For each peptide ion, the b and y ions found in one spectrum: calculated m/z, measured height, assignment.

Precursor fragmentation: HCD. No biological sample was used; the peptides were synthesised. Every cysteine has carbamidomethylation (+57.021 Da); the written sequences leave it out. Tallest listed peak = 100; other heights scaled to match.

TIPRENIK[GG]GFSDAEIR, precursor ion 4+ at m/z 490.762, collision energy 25
175.119 2 y1
215.139 17 b2
288.203 7 y2
412.735 2 b7++
417.246 4 y3
419.209 1 y7++
488.283 7 y4
568.788 10 y9++
582.636 100 y14+++
603.310 8 y5
625.330 1 y10++
690.342 16 y6
837.410 5 y7
894.432 21 y8

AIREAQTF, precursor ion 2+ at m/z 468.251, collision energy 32
166.086 84 y1
185.128 5 b2
267.134 40 y2
341.230 8 b3
470.272 13 b4
541.309 36 b5
669.368 100 b6
751.373 11 y6
770.416 29 b7

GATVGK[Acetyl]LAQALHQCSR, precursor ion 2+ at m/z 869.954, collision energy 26
422.182 38 y3
550.240 42 y4
677.356 15 y11++
687.299 69 y5
705.867 69 y12++
755.401 44 y13++
800.383 40 y6
805.925 45 y14++
841.444 22 y15++
871.420 51 y7
939.526 32 b10
999.479 56 y8
1052.610 13 b11
1070.516 100 y9
1183.600 80 y10
1189.669 37 b12
1317.727 13 b13
1410.727 73 y12

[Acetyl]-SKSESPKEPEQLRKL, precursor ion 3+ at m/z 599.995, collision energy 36
258.145 4 b2
260.197 4 y2
329.224 1 y5++
345.177 6 b3
393.703 2 b7++
416.298 5 y3
442.272 24 y7++
458.225 3 b8++
474.219 3 b4
529.382 9 y4
561.251 5 b5
570.840 4 y9++
571.272 2 b10++
619.367 12 y10++
657.441 22 y5
658.304 14 b6
662.883 8 y11++
727.404 2 y12++
770.920 15 y13++
883.536 100 y7
915.442 3 b8
1012.579 17 y8
1140.674 4 y9
1237.726 3 y10
1324.758 1 y11

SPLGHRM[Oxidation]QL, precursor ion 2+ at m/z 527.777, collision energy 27
185.092 40 b2
298.176 22 b3
350.682 9 y5++
355.198 11 b4
379.192 19 y6++
398.200 9 b7++
435.734 33 y7++
462.229 44 b8++
484.261 74 y8++
492.257 6 b5
563.297 14 y4
648.358 9 b6
700.356 27 y5
757.377 100 y6
795.393 5 b7
870.461 45 y7

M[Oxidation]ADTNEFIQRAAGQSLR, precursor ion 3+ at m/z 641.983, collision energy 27
175.119 3 y1
219.080 22 b2
334.107 7 b3
429.749 7 y8++
435.154 3 b4
493.778 13 y9++
550.320 18 y10++
560.315 6 y5
623.854 28 y11++
631.352 4 y6
678.240 2 b6
688.376 22 y12++
702.389 3 y7
745.397 32 y13++
795.921 53 y14++
853.434 100 y15++
888.953 31 y16++

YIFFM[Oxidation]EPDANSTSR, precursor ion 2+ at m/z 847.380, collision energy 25
262.151 2 y2
277.155 13 b2
363.199 1 y3
424.223 9 b3
450.231 3 y4
562.238 6 y10++
564.274 2 y5
571.292 2 b4
635.311 4 y6
635.772 8 y11++
709.306 33 y12++
718.327 3 b5
750.338 2 y7
765.848 2 y13++
847.370 100 b6
976.433 19 y9
1059.449 3 b8
1123.468 16 y10
1270.537 12 y11
1417.605 8 y12

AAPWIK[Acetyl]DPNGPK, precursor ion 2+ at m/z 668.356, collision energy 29
143.081 3 b2
147.113 3 y1
240.134 5 b3
426.214 5 b4
539.298 5 b5
548.793 3 y9++
597.319 100 y10++
797.415 34 y7
910.499 41 y8
1096.579 16 y9
1193.631 6 y10

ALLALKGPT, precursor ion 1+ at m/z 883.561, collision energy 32
185.128 26 b2
217.118 13 y2
274.140 9 y3
298.213 85 b3
369.250 100 b4
402.235 49 y4
482.334 16 b5
515.319 13 y5
586.356 5 y6
667.450 35 b7
699.440 3 y7

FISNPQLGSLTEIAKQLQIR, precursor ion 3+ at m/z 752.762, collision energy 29
175.119 5 y1
261.160 25 b2
288.203 3 y2
348.192 4 b3
416.262 2 y3
462.235 5 b4
529.346 6 y4
559.287 2 b5
600.359 2 y10++
657.404 9 y5
700.417 4 y12++
728.928 32 y13++
785.470 27 y14++
800.430 3 b7
849.499 6 y15++
898.025 100 y16++
955.047 12 y17++
969.620 4 y8
998.563 47 y18++
1098.663 4 y9
1199.711 7 y10
1312.795 4 y11
1399.827 2 y12
1456.848 7 y13

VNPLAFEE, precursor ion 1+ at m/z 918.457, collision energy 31
148.060 8 y1
214.119 97 b2
311.171 58 b3
424.171 11 y3
424.255 52 b4
495.209 13 y4
495.293 49 b5
608.293 5 y5
642.361 19 b6
705.345 100 y6

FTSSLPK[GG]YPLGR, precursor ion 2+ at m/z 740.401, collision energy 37
175.119 6 y1
232.140 3 y2
249.123 9 b2
442.277 19 y4
472.769 26 y7++
605.341 17 y5
847.478 9 y6
944.531 100 y7
1057.615 8 y8
1144.647 8 y9
1231.679 13 y10

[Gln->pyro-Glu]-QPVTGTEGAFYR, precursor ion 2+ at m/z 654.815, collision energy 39
175.119 100 y1
209.092 57 b2
308.160 10 b3
338.182 22 y2
409.208 13 b4
422.203 14 y7++
485.251 27 y3
556.288 16 y4
613.309 83 y5
696.320 7 b7
742.352 46 y6
843.400 23 y7
900.421 61 y8
1001.469 31 y9
1100.537 8 y10